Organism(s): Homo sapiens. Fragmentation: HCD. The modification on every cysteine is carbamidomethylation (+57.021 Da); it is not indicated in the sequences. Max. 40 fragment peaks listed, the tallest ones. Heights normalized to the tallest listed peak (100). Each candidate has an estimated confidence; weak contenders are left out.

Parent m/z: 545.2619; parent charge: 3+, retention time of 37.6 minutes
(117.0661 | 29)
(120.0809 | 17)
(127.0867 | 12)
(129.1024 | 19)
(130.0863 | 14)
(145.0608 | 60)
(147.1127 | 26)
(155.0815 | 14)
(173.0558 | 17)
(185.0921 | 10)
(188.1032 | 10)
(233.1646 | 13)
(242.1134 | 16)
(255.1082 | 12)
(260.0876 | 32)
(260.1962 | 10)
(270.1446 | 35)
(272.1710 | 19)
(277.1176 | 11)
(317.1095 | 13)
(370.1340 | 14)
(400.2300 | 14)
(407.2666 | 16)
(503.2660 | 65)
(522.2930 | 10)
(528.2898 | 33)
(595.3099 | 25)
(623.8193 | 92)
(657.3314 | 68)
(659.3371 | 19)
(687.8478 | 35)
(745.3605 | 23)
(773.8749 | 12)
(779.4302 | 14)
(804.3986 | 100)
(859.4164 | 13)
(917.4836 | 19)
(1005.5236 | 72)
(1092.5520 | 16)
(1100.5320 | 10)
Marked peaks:
a2	117.0661
Imm-F	120.0809
GP-CO internal	127.0867
y1-H2O	129.1024
y1-NH3	130.0863
b2	145.0608
y1	147.1127
GP internal	155.0815
GD internal	173.0558
PS internal	185.0921
GPS internal	242.1134
b3	260.0876
y2	260.1962
b4	317.1095
b5-H2O	370.1340
y3	407.2666
y8(2+)	503.2660
y4	522.2930
y10(2+)	595.3099
y11(2+)	623.8193
y12(2+)	659.3371
y13(2+)	687.8478
y14(2+)	745.3605
y15(2+)	773.8749
y6	779.4302
y8	1005.5236
y9	1092.5520
Leading candidate: SGDGAGPSPEEKDFLK
Probability correct: 0.99
PTMs: none | Monoisotopic mass: 1632.7631 Da | Precursor error: +0.5 ppm | Bond coverage: 13 of 15 | Protein: G-patch domain and KOW motifs-containing protein (GPKOW, Q92917) | Residues: 35-50 | Protein's organism: Homo sapiens | Observed mass: 1632.764 Da | Stretches of unproven order: P9-E10, E11-K12